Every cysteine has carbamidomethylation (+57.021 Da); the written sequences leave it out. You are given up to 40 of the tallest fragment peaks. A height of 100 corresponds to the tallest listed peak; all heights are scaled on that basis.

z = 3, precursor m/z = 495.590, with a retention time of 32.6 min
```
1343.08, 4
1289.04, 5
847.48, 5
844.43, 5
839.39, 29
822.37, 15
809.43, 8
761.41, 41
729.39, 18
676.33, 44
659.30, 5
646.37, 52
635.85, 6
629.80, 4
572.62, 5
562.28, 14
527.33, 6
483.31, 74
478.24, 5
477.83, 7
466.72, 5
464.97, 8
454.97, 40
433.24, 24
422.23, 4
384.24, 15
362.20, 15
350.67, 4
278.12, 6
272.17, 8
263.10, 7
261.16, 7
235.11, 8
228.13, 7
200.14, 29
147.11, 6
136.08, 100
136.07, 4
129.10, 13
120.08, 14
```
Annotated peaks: 147.11 [y1 +K], 261.16 [y3 +GG], 362.20 [y4 +T], 433.24 [y5 +A], 562.28 [y6 +E], 676.33 [y7 +N], 839.39 [y8 +Y], 384.24 [b3 +RIN], 483.31 [b4 +V], 646.37 [b5 +Y], 809.43 [b6 +Y], 129.10 [y1-H2O], 659.30 [y7-NH3], 822.37 [y8-NH3], 200.14 [internal IN-CO], 228.13 [internal IN], 278.12 [internal YN], 136.08 [imm(Y)]
Best match: RINVYYNEATGGK
Reliability: 0.99
Modifications: none
Share of listed intensity explained: 68%
Backbone bonds with an ion: 9 of 12
Protein: Tubulin beta-4B chain (TUBB4B, P68371)
Taxon: Homo sapiens
Residues the ladder does not order: R1-N3

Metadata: Derived from Homo sapiens. Precursors were fragmented using HCD.